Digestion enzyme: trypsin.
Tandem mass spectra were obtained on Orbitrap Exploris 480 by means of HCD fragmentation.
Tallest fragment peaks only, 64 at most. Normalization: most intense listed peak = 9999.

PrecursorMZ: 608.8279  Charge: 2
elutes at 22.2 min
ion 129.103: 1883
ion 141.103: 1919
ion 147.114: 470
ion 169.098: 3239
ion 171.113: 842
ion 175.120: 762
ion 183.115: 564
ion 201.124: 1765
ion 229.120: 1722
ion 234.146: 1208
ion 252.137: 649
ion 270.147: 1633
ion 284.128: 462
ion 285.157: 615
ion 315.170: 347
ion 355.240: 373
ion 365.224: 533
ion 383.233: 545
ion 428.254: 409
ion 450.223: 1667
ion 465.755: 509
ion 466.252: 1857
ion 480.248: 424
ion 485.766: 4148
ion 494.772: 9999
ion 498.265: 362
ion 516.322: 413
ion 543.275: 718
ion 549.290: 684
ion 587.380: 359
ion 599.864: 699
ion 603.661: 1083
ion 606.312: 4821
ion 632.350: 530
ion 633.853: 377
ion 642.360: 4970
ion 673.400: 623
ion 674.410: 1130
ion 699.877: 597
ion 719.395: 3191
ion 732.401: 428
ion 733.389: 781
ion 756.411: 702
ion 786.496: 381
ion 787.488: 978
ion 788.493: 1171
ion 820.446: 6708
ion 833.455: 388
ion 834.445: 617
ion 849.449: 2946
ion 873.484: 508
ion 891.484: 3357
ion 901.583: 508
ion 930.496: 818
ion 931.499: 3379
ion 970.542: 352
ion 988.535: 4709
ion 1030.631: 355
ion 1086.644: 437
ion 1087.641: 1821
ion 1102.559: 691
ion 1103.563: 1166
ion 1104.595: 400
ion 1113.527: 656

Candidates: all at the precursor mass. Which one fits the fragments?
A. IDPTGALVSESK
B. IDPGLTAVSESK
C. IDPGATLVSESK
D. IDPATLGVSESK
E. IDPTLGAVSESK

(D)

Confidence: 99%
Peaks accounted for:
- 129.103: y1-H2O
- 141.103: internal-PA-CO
- 147.114: y1
- 169.098: internal-PA
- 171.113: internal-LG
- 201.124: a2
- 229.120: b2
- 234.146: y2
- 252.137: internal-PAT-H2O
- 270.147: internal-PAT
- 284.128: internal-DPA
- 383.233: internal-PATL
- 450.223: y4
- 480.248: b5-H2O
- 485.766: y10-H2O^2+
- 494.772: y10^2+
- 543.275: y11-H2O^2+
- 549.290: y5
- 606.312: y6
- 719.395: y7
- 820.446: y8
- 891.484: y9
- 988.535: y10
- 1103.563: y11